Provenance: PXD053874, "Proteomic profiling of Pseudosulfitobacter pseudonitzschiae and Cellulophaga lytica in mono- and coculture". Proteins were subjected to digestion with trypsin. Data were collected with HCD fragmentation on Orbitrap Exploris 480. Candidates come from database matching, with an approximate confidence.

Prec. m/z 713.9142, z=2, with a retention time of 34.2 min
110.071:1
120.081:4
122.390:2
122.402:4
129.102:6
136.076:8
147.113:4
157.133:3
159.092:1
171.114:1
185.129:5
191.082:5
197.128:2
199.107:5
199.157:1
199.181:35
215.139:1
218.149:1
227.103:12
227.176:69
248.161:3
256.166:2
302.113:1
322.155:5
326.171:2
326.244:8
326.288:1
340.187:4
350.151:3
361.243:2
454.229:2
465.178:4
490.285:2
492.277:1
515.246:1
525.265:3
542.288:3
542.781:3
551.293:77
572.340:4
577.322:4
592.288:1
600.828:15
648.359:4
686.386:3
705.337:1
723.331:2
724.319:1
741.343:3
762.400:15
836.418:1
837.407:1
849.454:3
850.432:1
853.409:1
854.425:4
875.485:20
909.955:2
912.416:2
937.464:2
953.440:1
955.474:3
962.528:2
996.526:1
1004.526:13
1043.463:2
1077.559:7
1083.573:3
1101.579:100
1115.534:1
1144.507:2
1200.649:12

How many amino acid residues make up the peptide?
It contains 13 residues.

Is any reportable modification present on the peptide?
No modifications to list.

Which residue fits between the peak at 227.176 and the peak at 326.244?
Difference 99.068, in line with valine (V) (residue mass 99.068).

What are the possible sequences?
1) LIVPEINASELTK (99%)

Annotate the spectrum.
129.102 y1-H2O
147.113 y1
197.128 int. VP
199.107 int. PE-CO
199.181 a2
215.139 int. LT
227.103 int. PE
227.176 b2
248.161 y2
326.171 int. VPE
326.244 b3
340.187 int. PEI
361.243 y3
454.229 int. PEIN
490.285 y4
525.265 int. PEINA
542.288 y10-H2O++
542.781 y10-NH3++
551.293 y10++
577.322 y5
600.828 y11++
648.359 y6
762.400 y7
875.485 y8
1004.526 y9
1083.573 y10-H2O
1101.579 y10
1200.649 y11

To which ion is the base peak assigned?
m/z 1101.579: y10, the last 10 residues (PEINASELTK), charge 1+.

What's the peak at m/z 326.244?
m/z 326.244, ion b3, the first 3 residues (LIV), charge 1+.

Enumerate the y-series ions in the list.
y1, y2, y3, y4, y5, y6, y7, y8, y9, y10 and y11.

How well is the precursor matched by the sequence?
Taking 713.9112 as the calculated m/z, the error equals +4.2 ppm.